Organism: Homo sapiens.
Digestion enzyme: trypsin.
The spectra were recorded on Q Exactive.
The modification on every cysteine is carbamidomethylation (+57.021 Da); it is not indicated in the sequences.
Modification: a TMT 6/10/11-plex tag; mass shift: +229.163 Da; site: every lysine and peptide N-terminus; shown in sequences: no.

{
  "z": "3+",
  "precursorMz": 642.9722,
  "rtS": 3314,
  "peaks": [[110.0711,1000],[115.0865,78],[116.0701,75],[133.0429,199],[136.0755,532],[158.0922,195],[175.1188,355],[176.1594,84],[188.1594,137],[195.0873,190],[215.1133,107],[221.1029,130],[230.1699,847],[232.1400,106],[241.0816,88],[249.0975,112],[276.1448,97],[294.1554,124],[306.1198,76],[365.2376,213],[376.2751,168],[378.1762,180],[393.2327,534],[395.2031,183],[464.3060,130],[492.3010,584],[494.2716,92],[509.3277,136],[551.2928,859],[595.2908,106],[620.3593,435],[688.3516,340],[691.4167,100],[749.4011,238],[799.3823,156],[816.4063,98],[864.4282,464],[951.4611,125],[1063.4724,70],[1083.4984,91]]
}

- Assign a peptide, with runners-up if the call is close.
  YVQEDSCQHGVYGR (prob. 99%)

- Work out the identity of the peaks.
  175.12 y1
232.14 y2
395.20 y3
494.27 y4
551.29 y5
688.35 y6
816.41 y7
1063.47 y9
393.23 b1
492.30 b2
620.36 b3
749.40 b4
864.43 b5
951.46 b6
158.09 y1-17
215.11 y2-17
378.18 y3-17
799.38 y7-17
365.24 a1
464.31 a2
195.09 internal HG
294.16 internal HGV
110.07 H immonium
133.04 C(cam) immonium
136.08 Y immonium
230.17 intact tag

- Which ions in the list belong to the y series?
  y1, y2, y3, y4, y5, y6, y7 and y9.

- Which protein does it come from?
  Myotubularin-related protein 12 (MTMR12, Q9C0I1), residues 61 to 74.

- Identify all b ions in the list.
  b1, b2, b3, b4, b5 and b6.

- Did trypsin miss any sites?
  Missed sites: 0.